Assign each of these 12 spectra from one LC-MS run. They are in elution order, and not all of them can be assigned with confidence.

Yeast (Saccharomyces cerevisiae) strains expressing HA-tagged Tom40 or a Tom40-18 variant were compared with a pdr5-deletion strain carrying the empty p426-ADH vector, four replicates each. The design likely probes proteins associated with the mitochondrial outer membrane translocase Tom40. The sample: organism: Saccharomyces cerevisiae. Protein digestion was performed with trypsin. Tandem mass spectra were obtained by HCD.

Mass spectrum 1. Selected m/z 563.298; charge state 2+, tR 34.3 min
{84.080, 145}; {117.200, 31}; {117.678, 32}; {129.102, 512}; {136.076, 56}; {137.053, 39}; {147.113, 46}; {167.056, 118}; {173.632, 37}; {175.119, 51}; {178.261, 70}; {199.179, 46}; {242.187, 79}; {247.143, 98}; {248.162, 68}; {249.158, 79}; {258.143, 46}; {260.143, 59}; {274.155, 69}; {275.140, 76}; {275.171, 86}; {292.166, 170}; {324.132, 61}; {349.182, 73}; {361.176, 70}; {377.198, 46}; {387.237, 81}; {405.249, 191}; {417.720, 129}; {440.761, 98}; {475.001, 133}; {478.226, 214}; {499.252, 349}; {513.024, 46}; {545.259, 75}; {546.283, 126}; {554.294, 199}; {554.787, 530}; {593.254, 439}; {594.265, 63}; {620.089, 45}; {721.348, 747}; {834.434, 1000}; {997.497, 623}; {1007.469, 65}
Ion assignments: 175.119 (y1 +R) | 349.182 (y3 +SS) | 478.226 (y4 +E) | 593.254 (y5 +D) | 721.348 (y6 +K) | 361.176 (y6 2+) | 834.434 (y7 +I) | 417.720 (y7 2+) | 997.497 (y8 +Y) | 499.252 (y8 2+) | 292.166 (b2 +KY) | 405.249 (b3 +I) | 274.155 (b2-H2O) | 275.140 (b2-NH3) | 387.237 (b3-H2O) | 554.294 (precursor-H2O 2+) | 554.787 (precursor-NH3 2+) | 242.187 (int(IK)) | 84.080 (immonium K-NH3) | 136.076 (immonium Y)
Best match: KYIKDESSR
Est. probability: 0.99
Chemical formula: C48H80N14O17; Bonds covered: 7 of 8; Order not fixed by the main ion series: none

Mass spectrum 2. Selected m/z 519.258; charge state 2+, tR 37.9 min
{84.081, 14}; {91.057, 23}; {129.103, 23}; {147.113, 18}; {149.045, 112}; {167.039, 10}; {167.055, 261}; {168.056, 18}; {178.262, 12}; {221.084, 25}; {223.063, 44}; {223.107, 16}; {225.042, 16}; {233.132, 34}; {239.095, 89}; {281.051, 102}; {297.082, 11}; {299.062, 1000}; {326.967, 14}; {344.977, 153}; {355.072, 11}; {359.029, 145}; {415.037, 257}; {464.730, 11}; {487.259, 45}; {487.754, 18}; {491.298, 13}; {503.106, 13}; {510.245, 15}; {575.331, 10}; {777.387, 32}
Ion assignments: 147.113 (y1 +K) | 575.331 (y4 +HYK) | 777.387 (y6 +SD) | 129.103 (y1-H2O) | 233.132 (a2) | 487.259 (precursor-CH4SO 2+) | 510.245 (precursor-H2O 2+) | 84.081 (immonium K-NH3)
Best match: M(+15.99)LSDHYKK
Est. probability: 0.90
Chemical formula: C45H72N12O14S; Bonds covered: 3 of 7; Order not fixed by the main ion series: M1-L2, S3-D4, H5-K7

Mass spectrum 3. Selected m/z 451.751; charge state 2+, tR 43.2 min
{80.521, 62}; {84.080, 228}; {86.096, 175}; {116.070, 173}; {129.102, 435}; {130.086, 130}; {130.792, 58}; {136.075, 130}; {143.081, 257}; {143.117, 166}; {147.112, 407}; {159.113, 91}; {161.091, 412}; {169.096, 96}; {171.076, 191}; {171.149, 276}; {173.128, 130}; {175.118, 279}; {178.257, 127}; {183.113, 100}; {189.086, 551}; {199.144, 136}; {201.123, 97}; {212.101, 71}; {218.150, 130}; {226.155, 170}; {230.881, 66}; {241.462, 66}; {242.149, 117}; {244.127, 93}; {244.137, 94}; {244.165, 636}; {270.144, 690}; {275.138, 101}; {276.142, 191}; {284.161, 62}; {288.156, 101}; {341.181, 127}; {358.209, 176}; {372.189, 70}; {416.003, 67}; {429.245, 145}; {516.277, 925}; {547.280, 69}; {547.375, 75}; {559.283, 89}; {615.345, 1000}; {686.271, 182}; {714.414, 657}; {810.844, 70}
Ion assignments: 147.112 (y1 +K) | 244.165 (y2 +P) | 358.209 (y3 +N) | 429.245 (y4 +A) | 516.277 (y5 +S) | 615.345 (y6 +V) | 714.414 (y7 +V) | 189.086 (b2 +ST) | 288.156 (b3 +V) | 129.102 (y1-H2O) | 130.086 (y1-NH3) | 226.155 (y2-H2O) | 341.181 (y3-NH3) | 171.076 (b2-H2O) | 270.144 (b3-H2O) | 161.091 (a2) | 171.149 (int(VV-CO)) | 173.128 (int(TV-CO)) | 183.113 (int(TV-H2O)) | 199.144 (int(VV)) | 201.123 (int(TV)) | 212.101 (int(NP)) | 372.189 (int(VSAN)) | 84.080 (immonium K-NH3)
Best match: STVVSANPK
Est. probability: 0.99
Chemical formula: C38H67N11O14; Bonds covered: 7 of 8; Order not fixed by the main ion series: S1-T2

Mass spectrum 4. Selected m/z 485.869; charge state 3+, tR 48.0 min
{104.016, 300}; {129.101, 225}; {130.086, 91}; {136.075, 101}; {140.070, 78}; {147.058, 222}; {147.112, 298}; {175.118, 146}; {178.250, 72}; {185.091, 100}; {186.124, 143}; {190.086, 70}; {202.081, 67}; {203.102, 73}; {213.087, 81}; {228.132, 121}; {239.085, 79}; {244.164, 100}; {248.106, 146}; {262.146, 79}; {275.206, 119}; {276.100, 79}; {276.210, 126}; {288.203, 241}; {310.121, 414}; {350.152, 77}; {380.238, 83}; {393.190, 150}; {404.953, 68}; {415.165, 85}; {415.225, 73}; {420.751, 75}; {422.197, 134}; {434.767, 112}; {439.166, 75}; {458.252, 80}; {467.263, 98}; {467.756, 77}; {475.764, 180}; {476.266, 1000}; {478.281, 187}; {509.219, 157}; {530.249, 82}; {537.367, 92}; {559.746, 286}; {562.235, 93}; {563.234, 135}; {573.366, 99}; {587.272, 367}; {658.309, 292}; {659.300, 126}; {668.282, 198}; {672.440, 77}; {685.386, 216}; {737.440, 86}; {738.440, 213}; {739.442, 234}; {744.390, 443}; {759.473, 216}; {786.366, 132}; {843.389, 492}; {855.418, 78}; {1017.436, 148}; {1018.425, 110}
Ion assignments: 175.118 (y1 +R) | 393.190 (y3 +MS) | 530.249 (y4 +H) | 587.272 (y5 +G) | 658.309 (y6 +A) | 786.366 (y7 +Q) | 843.389 (y8 +G) | 422.197 (y8 2+) | 1017.436 (y9 +C[+71.0371]) | 509.219 (y9 2+) | 559.746 (y10 2+ +T) | 439.166 (b3 +C[+71.0371]YT) | 147.058 (a1) | 310.121 (a2) | 136.075 (immonium Y)
Best match: C[+71.0371]YTC[+71.0371]GQAGHMSR
Est. probability: 0.90

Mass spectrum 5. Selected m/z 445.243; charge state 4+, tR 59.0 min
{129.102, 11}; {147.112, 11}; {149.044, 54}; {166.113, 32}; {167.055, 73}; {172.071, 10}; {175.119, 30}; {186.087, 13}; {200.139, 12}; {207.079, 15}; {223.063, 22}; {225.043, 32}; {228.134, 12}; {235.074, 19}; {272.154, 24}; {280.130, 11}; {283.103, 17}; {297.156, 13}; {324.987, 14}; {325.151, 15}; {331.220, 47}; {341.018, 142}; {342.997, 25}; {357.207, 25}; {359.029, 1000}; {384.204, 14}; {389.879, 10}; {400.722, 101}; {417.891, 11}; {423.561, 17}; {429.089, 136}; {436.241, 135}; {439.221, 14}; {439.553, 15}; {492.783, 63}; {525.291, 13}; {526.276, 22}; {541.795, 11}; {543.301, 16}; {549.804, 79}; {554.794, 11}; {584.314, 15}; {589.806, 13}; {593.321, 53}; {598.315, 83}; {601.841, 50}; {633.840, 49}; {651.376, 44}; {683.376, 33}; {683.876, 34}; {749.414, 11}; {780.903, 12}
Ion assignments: 175.119 (y1 +R) | 633.840 (y10 2+) | 683.376 (y11 2+ +V) | 228.134 (b2 +IN) | 525.291 (y8-NH3 2+) | 589.806 (y9-NH3 2+) | 601.841 (y10-CH4SO 2+) | 651.376 (y11-CH4SO 2+) | 200.139 (a2) | 593.321 (precursor 3+) | 683.876 (y11 2+ M+1)
Best match: INGQVAERPQHLIM(+15.99)R
Est. probability: 0.90
Chemical formula: C75H128N26O22S; Bonds covered: 4 of 14; Order not fixed by the main ion series: I1-N2, G3-Q4, A6-M14

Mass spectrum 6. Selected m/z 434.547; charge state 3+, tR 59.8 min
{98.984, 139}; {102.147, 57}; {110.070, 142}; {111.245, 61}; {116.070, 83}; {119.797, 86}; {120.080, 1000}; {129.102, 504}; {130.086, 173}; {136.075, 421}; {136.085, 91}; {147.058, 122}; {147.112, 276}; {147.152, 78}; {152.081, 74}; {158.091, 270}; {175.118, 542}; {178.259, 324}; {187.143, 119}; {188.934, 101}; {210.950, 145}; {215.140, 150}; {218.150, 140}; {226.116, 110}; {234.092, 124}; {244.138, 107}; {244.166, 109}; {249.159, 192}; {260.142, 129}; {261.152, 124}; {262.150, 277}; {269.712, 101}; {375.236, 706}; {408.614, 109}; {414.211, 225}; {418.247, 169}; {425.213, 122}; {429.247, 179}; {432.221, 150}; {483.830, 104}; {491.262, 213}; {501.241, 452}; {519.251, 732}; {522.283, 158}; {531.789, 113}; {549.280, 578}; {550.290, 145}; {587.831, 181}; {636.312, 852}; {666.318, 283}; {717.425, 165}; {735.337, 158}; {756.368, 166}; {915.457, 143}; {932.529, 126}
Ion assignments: 175.118 (y1 +R) | 262.150 (y2 +S) | 375.236 (y3 +L) | 549.280 (y4 +C[+71.0371]) | 636.312 (y5 +S) | 244.138 (b2 +RS) | 432.221 (b4 +TS) | 519.251 (b5 +S) | 666.318 (b6 +F) | 158.091 (y1-NH3) | 414.211 (b4-H2O) | 501.241 (b5-H2O) | 735.337 (b7-H2O) | 120.080 (immonium F)
Best match: RSTSSFSC[+71.0371]LSR
Est. probability: 0.90

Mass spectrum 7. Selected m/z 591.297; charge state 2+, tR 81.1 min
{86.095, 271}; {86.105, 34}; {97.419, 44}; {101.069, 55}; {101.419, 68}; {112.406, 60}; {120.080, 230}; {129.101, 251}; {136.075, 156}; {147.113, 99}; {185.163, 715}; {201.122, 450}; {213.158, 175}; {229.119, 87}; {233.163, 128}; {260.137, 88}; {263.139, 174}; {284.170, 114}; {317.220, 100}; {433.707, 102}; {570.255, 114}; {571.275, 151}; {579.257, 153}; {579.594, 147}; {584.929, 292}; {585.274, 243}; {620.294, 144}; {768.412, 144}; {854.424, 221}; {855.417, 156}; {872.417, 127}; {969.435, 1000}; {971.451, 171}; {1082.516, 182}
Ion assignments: 147.113 (y1 +K) | 317.220 (y3 +GL) | 854.424 (y7) | 969.435 (y8 +D) | 1082.516 (y9 +L) | 213.158 (b2 +VL) | 129.101 (y1-H2O) | 185.163 (a2) | 201.122 (int(LD-CO)) | 229.119 (int(LD)) | 86.095 (immonium L/I) | 120.080 (immonium F)
Best match: VLDSFC[+71.0371]EGLK
Est. probability: 0.90

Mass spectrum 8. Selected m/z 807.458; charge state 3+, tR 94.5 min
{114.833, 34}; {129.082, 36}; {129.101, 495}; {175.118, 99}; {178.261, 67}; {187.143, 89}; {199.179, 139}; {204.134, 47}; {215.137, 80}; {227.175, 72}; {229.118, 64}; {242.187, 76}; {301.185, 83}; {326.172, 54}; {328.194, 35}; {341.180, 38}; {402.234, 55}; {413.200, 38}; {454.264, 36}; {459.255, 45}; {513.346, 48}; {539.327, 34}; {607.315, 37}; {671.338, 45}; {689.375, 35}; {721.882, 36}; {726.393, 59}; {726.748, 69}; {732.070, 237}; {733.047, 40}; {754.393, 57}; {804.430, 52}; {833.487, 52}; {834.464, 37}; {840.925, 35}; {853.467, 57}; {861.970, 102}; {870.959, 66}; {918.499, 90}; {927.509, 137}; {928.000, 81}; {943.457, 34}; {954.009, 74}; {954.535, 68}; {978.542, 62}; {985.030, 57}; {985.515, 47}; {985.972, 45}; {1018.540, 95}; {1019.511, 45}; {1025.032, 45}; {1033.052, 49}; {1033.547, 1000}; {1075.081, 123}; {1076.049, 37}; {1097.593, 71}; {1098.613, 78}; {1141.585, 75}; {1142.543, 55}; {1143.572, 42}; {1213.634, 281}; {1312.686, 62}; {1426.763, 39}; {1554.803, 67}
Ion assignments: 204.134 (y2 +GK) | 402.234 (y4 +PT) | 459.255 (y5 +G) | 1213.634 (y11) | 607.315 (y11 2+) | 1312.686 (y12 +V) | 1554.803 (y14 +EL) | 870.959 (y16 2+ +SV) | 927.509 (y17 2+ +L) | 985.030 (y18 2+ +D) | 1033.547 (y19 2+ +P) | 1097.593 (y20 2+ +K) | 732.070 (y20 3+) | 227.175 (b2 +LL) | 129.101 (y1-H2O) | 861.970 (y16-H2O 2+) | 918.499 (y17-H2O 2+) | 1025.032 (y19-NH3 2+) | 978.542 (b9-NH3) | 199.179 (a2) | 229.118 (int(DL)) | 242.187 (int(LK)) | 326.172 (int(PDL)) | 341.180 (int(KPD)) | 413.200 (int(PDLS)) | 454.264 (int(LKPD))
Best match: LLKPDLSVELVPLRDVC[+71.0371]GPTGK
Est. probability: 0.90

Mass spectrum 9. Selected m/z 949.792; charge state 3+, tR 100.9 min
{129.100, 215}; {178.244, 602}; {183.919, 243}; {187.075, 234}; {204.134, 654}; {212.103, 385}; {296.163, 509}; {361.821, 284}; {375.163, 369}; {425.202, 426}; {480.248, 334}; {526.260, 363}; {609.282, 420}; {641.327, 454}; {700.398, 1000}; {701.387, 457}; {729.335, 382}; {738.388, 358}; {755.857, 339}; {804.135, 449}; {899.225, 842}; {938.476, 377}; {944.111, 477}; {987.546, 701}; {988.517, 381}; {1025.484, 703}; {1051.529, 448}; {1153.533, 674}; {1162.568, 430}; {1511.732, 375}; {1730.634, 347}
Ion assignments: 204.134 (y2 +GK) | 480.248 (y4 +FE) | 609.282 (y5 +E) | 1051.529 (y9) | 641.327 (y11 2+ +TE) | 755.857 (y13 2+ +ND) | 296.163 (b3 +(-17.03)-QAI) | 425.202 (b4 +E) | 526.260 (b5 +T) | 1025.484 (b10) | 1153.533 (b11 +Q) | 129.100 (y1-H2O) | 1162.568 (y10-H2O) | 944.111 (precursor-NH3 3+)
Best match: (-17.03)-QAIETANKADQLANDTENSLKEFEGK
Est. probability: 0.90
Chemical formula: C120H191N33O47; Bonds covered: 11 of 25; Order not fixed by the main ion series: Q1-I3, A6-D10, L12-A13, N14-D15, T16-E17, N18-K21, F23-E24, G25-K26

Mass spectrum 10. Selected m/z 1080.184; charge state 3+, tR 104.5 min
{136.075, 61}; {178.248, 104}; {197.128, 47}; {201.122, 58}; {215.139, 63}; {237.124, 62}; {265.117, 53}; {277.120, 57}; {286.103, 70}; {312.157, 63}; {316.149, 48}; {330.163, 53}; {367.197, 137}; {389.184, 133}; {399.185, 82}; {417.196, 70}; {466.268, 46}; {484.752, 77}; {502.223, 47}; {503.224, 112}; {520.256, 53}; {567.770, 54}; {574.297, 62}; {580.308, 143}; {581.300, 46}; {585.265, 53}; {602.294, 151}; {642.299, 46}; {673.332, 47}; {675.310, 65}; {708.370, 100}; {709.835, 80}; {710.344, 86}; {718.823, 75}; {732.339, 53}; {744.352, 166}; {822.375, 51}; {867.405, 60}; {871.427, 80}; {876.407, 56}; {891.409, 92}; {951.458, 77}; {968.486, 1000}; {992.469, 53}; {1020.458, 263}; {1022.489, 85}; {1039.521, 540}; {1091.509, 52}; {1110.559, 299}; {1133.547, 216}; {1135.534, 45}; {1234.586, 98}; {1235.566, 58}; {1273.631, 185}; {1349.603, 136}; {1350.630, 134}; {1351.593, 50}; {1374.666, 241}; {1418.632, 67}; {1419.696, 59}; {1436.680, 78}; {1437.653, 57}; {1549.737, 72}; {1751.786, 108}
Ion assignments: 367.197 (y3 +GYK) | 466.268 (y4 +V) | 580.308 (y5 +N) | 708.370 (y6 +Q) | 871.427 (y7 +Y) | 968.486 (y8 +P) | 484.752 (y8 2+) | 1039.521 (y9 +A) | 520.256 (y9 2+) | 1110.559 (y10 +A) | 1273.631 (y11 +Y) | 1374.666 (y12 +T) | 502.223 (b5) | 744.352 (b7 +LE) | 891.409 (b8 +F) | 1020.458 (b9 +E) | 1133.547 (b10 +L) | 1234.586 (b11 +T) | 1349.603 (b12 +D) | 675.310 (b12 2+) | 718.823 (b13 2+ +S) | 1549.737 (b14 +L) | 1751.786 (b16 +SD) | 876.407 (b16 2+) | 1436.680 (b26 2+) | 951.458 (y8-NH3) | 1022.489 (y9-NH3) | 1418.632 (b13-H2O) | 709.835 (b13-H2O 2+) | 867.405 (b16-H2O 2+) | 1091.509 (b20-H2O 2+) | 992.469 (a9) | 197.128 (int(LT-H2O)) | 201.122 (int(SL)) | 215.139 (int(LT)) | 237.124 (int(TY-CO)) | 265.117 (int(TY)) | 277.120 (int(EF)) | 316.149 (int(DSL)) | 389.184 (int(PYQ)) | 417.196 (int(LTDS)) | 503.224 (int(PYQN)) | 602.294 (int(PYQNV)) | 136.075 (immonium Y)
Best match: GGGC[+71.0371]RLEFELTDSLSDITYAAPYQNVGYK
Est. probability: 0.90

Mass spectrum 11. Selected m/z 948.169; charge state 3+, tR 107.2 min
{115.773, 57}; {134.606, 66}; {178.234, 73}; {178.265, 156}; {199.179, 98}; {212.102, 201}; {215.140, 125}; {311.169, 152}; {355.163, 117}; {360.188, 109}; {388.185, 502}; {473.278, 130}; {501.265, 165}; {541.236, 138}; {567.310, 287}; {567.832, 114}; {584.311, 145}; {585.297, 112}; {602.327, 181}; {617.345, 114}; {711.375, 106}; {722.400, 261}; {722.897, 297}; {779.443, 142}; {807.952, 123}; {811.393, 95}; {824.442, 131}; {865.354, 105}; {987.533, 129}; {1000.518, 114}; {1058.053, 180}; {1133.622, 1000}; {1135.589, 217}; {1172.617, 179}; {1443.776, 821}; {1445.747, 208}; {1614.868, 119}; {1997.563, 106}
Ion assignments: 1133.622 (y9) | 567.310 (y9 2+) | 1443.776 (y12 +PNV) | 722.400 (y12 2+) | 388.185 (b3 +(-17.03)-QYL) | 501.265 (b4 +I) | 602.327 (b5 +T) | 584.311 (b5-H2O) | 585.297 (b5-NH3) | 360.188 (a3) | 473.278 (a4) | 212.102 (int(PN)) | 215.140 (int(IT)) | 311.169 (int(PNV)) | 722.897 (y12 2+ M+1)
Best match: (-17.03)-QYLITQNGSIQGLPNVPQELKDLYK
Est. probability: 0.60
Competing matches: other - 0.40

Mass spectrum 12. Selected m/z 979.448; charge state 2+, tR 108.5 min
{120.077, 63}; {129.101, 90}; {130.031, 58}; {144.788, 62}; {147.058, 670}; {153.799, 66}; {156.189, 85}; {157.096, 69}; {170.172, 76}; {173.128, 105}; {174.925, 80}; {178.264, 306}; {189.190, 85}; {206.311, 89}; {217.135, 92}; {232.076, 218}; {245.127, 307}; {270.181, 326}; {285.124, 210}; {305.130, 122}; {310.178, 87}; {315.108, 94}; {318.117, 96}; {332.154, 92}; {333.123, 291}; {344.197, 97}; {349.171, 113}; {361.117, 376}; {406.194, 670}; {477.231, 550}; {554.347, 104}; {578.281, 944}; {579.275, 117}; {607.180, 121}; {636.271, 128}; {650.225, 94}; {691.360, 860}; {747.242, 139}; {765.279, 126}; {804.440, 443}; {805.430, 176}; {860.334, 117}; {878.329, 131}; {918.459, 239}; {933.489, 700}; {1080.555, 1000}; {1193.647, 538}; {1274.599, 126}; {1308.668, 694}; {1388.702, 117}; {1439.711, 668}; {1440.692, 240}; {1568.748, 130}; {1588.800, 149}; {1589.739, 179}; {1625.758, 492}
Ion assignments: 349.171 (y3 +SDK) | 406.194 (y4 +G) | 477.231 (y5 +A) | 578.281 (y6 +T) | 691.360 (y7 +L) | 804.440 (y8 +I) | 933.489 (y9 +E) | 1080.555 (y10 +F) | 1193.647 (y11 +L) | 1308.668 (y12 +D) | 1439.711 (y13 +M) | 1568.748 (y14 +E) | 1625.758 (y15 +G) | 333.123 (b3 +TGC[+71.0371]) | 650.225 (b6 +GEM) | 878.329 (b8 +DL) | 129.101 (y1-H2O) | 315.108 (b3-H2O) | 747.242 (b7-H2O) | 860.334 (b8-H2O) | 305.130 (a3) | 232.076 (int(GC[+71.0371])) | 361.117 (int(C[+71.0371]GE))
Best match: TGC[+71.0371]GEMDLFEILTAGSDK
Est. probability: 0.90